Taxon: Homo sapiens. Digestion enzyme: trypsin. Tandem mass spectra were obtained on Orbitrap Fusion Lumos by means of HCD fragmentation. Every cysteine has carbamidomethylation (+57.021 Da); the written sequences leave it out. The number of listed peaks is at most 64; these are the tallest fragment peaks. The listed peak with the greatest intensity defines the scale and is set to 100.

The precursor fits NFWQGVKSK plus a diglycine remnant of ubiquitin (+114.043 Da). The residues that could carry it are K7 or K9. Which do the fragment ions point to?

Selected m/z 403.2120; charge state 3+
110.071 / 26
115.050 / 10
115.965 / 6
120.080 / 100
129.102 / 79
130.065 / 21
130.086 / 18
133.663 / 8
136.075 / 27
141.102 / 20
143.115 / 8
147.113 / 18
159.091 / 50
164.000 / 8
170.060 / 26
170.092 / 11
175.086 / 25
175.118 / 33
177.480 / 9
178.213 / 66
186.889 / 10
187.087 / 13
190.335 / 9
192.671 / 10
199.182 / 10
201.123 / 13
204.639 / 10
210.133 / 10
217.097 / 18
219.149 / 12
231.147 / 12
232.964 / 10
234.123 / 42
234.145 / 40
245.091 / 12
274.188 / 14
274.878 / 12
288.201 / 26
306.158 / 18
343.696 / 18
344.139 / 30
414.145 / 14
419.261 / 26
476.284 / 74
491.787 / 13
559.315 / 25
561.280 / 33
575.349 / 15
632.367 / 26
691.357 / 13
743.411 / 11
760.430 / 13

On the basis of y1 at 147.113 and y2 at 234.145, the site that fits is K7, not K9. The residue carrying it is K7: NFWQGVK[GG]SK.

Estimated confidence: secure
Ions assigned:
F immonium	120.080
y1-18	129.102
y1-17	130.086
y1	147.113
W immonium	159.091
a2	234.123
y2	234.145
b2-17	245.091
y3	476.284
y4	575.349
y5	632.367
y6	760.430